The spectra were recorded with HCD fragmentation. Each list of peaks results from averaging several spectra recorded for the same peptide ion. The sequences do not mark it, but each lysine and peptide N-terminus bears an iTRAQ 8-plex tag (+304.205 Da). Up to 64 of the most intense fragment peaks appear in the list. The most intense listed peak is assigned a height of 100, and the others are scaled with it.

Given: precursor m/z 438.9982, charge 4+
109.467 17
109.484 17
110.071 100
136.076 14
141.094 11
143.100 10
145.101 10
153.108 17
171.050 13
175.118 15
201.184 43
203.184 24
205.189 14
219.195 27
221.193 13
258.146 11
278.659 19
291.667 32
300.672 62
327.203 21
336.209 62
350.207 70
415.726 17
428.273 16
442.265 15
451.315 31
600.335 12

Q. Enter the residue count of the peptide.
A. Peptide length = 11 residues.

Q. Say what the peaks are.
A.
ion	m/z
y1	451.315
b1	442.265
b3	600.335
b3^2	300.672
b4^2	350.207
b5^2	415.726
b3-18^2	291.667
internal TGV	258.146
Imm-H	110.071

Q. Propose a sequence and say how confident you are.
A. HTGVMVGMGQK
Confidence in the match: very high
Other candidates: none

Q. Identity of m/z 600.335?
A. m/z 600.335, ion b3, the first 3 residues (HTG), charge 1+.